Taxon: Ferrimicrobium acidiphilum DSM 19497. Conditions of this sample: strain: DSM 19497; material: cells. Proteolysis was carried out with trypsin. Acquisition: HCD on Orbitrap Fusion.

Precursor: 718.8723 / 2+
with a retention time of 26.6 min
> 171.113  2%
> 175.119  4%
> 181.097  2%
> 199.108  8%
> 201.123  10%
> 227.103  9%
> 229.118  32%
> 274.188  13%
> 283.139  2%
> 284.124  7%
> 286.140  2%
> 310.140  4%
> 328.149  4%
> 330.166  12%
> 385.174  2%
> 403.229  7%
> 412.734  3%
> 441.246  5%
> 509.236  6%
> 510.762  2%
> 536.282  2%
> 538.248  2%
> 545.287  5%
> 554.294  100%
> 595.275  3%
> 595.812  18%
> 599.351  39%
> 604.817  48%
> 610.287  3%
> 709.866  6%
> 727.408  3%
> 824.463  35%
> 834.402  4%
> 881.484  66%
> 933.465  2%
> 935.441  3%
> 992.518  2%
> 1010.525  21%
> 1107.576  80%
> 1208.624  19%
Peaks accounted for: y1 +R (175.12), y2 +V (274.19), y3 +E (403.23), y5 +PV (599.35), y6 +Q (727.41), y7 +P (824.46), y7^2 (412.73), y8 +G (881.48), y8^2 (441.25), y9 +E (1010.53), y10 +P (1107.58), y10^2 (554.29), y11 +T (1208.62), y11^2 (604.82), b2 +VE (229.12), b3 +T (330.17), b9 (935.44), y9-18 (992.52), y10-18^2 (545.29), y11-18^2 (595.81), b5-18 (538.25), b6-18 (595.28), a2 (201.12), precursor-18^2 (709.87), internal TP-28 (171.11), internal TP-18 (181.10), internal TP (199.11), internal PE (227.10), internal GPQ (283.14), internal PEG (284.12), internal ETP-18 (310.14), internal ETP (328.15), internal TPEG (385.17), internal PEGPQ (509.24)
Best match: VETPEGPQPVEVR - confident
Theoretical neutral mass: 1435.7307 Da
Precursor error: -0.5 ppm
Share of listed intensity explained: 97%
Bond coverage: 11 of 12
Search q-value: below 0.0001
Protein: Uncharacterized protein (FEAC_01460, A0A0D8FYK0)
Position in protein: 42-54
Taxon: Ferrimicrobium acidiphilum
Order not fixed by the main ion series: V1-E2